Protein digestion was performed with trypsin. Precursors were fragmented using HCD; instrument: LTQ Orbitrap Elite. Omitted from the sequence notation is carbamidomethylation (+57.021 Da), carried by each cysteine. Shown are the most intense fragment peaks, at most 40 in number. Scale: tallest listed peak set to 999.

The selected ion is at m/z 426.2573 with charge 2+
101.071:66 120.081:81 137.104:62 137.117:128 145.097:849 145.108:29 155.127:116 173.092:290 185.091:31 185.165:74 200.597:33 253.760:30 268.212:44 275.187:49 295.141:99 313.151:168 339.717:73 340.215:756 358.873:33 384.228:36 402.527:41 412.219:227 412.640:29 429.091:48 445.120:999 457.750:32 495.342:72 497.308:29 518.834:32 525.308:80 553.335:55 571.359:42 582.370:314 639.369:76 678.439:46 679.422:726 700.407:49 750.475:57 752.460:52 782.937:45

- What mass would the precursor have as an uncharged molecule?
  850.500 Da; that is (m/z − 1.00728) times 2.

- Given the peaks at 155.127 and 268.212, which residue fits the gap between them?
  A difference of 113.085 is observed; it matches leucine or isoleucine (L/I), residue mass 113.084.

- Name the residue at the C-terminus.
  Residue: lysine (K).

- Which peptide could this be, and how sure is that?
  TAPSQVLK(+8.01)
Confidence: confident, 99%
Next best: n/a

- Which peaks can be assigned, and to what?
  145.097 -> a2; 340.215 -> y6 2+; 679.422 -> y6; 582.370 -> y5; 173.092 -> b2; 412.219 -> int. PSQV; 313.151 -> int. PSQ; 137.117 -> y1-H2O; 155.127 -> y1; 295.141 -> int. PSQ-H2O; 495.342 -> y4; 101.071 -> imm. Q; 268.212 -> y2; 185.091 -> int. PS

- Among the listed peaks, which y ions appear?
  y1, y2, y4, y5 and y6.

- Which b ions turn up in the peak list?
  b2.

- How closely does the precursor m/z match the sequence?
  Taking 426.2575 as the calculated m/z, the error equals -0.4 ppm.

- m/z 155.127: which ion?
  The peak at m/z 155.127 is the ion y1, which here means the last residue (K), charge 1+.